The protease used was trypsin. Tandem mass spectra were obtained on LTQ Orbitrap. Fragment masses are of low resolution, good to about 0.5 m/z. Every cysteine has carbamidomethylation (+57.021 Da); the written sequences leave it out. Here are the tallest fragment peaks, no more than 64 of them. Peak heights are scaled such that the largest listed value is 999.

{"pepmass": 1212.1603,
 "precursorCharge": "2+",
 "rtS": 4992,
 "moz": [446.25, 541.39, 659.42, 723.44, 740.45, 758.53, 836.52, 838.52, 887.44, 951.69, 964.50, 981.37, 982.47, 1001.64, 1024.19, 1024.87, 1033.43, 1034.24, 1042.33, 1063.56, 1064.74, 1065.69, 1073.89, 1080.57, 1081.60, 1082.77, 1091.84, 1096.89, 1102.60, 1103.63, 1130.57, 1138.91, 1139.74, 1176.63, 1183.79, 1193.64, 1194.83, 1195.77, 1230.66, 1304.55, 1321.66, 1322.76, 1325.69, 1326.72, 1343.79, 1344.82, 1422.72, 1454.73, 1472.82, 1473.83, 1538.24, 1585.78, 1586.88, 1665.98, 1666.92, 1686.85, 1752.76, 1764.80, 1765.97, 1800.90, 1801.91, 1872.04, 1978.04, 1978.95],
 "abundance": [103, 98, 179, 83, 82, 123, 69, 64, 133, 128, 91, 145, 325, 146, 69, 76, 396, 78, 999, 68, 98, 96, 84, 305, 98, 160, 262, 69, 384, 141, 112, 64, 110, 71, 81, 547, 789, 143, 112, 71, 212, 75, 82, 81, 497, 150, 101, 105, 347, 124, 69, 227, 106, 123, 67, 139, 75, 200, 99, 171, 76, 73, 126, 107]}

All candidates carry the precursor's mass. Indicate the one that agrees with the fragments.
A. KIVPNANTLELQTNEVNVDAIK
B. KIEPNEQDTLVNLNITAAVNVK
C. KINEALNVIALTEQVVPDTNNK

Chosen: A (KIVPNANTLELQTNEVNVDAIK). b and y ion matches: 26 for A, 3 for B and 6 for C.

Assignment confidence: 99%
Peaks accounted for:
* 1042.33 = y19(2+)
* 1193.64 = b11
* 1343.79 = y12
* 1102.60 = y10
* 1472.82 = y13
* 1080.57 = b10
* 1091.84 = y20(2+)
* 1585.78 = y14
* 1321.66 = b12
* 1764.80 = b16
* 659.42 = y6
* 1800.90 = y16
* 1082.77 = b20(2+) or y20-18(2+)
* 1344.82 = y12 isotope
* 1001.64 = y9
* 1103.63 = y10 isotope
* 1686.85 = y15
* 887.44 = y8
* 951.69 = b9
* 1978.04 = b18
* 1473.83 = y13 isotope
* 1665.98 = b15
* 758.53 = y7
* 1230.66 = y11
* 1978.95 = b18 isotope
* 1586.88 = y14 isotope
* 1454.73 = y13-18
* 446.25 = y4
* 1422.72 = b13
* 1765.97 = b16 isotope
* 1081.60 = b10 isotope
* 1325.69 = y12-18
* 740.45 = y7-18
* 1326.72 = y12-18 isotope
* 1801.91 = y16 isotope
* 1322.76 = b12 isotope
* 1872.04 = y17
* 1304.55 = b12-17
* 1176.63 = b11-17
* 1063.56 = b10-17
* 1666.92 = b15 isotope
* 838.52 = b8